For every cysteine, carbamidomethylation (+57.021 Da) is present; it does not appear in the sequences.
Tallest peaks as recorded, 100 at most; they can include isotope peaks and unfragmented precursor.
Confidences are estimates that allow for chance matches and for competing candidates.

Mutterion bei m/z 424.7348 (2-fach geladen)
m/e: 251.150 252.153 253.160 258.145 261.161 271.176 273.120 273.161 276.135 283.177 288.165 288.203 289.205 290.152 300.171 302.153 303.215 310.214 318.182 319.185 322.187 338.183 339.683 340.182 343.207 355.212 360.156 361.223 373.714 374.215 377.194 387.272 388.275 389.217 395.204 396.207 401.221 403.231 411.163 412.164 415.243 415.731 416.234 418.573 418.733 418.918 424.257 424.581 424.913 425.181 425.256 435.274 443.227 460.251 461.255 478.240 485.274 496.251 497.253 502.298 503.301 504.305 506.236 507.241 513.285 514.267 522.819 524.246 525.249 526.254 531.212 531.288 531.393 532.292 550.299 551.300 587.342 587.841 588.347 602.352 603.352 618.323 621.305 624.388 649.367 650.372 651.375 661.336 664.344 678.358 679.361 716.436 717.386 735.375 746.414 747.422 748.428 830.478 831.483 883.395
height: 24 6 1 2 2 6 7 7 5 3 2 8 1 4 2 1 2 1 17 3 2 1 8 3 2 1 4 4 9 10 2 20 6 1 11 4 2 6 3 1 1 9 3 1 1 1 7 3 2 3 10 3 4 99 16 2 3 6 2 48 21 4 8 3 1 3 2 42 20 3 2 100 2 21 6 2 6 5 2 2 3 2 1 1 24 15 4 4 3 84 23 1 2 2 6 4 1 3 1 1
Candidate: GLFAGIDR (highly likely)
Mods: none; Molecular formula: C38H61N11O11; Monoisotopic mass: 847.4552 Da; Error: -0.2 ppm; Bond coverage: 4 of 7; Organism: Myxococcus xanthus; Measured neutral mass: 847.455 Da; Order not fixed by the main ion series: G1-L2, I6-R8
Fragment ions: 531.288 -> y5; 460.251 -> y4; 678.358 -> y6; 679.361 -> y6 iso1; 532.292 -> y5 iso1; 318.182 -> b3; 461.255 -> y4 iso1; 415.731 -> prec-H2O^2; 339.683 -> y6^2; 273.120 -> y2-NH3; 403.231 -> y3; 276.135 -> FAG internal; 361.223 -> a4; 661.336 -> y6-NH3; 443.227 -> y4-NH3; 514.267 -> y5-NH3; 416.234 -> prec-H2O^2 iso1; 319.185 -> b3 iso1; 340.182 -> y6^2 iso1; 300.171 -> b3-H2O; 261.161 -> LF internal; 389.217 -> b4
Further peaks fit a co-eluting peptide: HISGEPFDVLR (3+, m/z 423.89): 251.150 -> b2; 288.203 -> y2; 338.183 -> b3; 387.272 -> y3; 395.204 -> b4; 502.298 -> y4; 524.246 -> b5; 649.367 -> y5; 883.395 -> b8

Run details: Sample source (organism): Myxococcus xanthus DK 1622. Sample details: strain: DK1622 background; material: cells. The digesting enzyme was trypsin. How were the spectra acquired? On Orbitrap Exploris 480, using HCD.